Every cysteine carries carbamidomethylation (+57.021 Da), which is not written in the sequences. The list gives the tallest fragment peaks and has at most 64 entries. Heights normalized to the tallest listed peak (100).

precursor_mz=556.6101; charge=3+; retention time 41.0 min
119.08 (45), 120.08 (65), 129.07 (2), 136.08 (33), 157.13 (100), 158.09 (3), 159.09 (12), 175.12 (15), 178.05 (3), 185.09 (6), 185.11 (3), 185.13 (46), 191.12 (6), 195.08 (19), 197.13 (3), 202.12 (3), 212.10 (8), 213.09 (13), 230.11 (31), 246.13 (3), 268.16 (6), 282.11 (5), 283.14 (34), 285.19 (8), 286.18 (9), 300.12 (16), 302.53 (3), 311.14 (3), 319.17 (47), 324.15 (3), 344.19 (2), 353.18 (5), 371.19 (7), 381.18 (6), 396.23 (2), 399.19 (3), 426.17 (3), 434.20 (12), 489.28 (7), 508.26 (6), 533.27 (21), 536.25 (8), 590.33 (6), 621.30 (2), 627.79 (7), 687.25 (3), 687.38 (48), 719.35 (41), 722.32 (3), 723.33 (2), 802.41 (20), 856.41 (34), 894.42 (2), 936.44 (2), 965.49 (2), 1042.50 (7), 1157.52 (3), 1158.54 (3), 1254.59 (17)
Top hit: AITQPDSVHWVDGSR
Match probability: 50%
Not ruled out: ALTQPDSVHWVDGSR - 50%
Identified fragments, taking the likeliest candidate: a2+ 157.13, y3+ 319.17, b2+ 185.13, y6+ 719.35, y7+ 856.41, int TQ 230.11, y5+ 533.27, y11+ 1254.59, int PDS 300.12, y1+ 175.12, int PD 213.09, imm. W 159.09, y4+ 434.20, b3+ 286.18, int TQ-H2O 212.10, int PDSVH 536.25, y9+ 1042.50, y11++ 627.79, b3-H2O+ 268.16, int PD-CO 185.09, int PDS-H2O 282.11, y1-NH3+ 158.09, int TQ-CO 202.12, int PDSV 399.19, int HW 324.15, int PDSVHW 722.32, b4-H2O+ 396.23

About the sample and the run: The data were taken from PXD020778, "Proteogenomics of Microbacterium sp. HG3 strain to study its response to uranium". The specimen is from Microbacterium sp. The proteins were cleaved with trypsin. Data were collected on Q Exactive HF.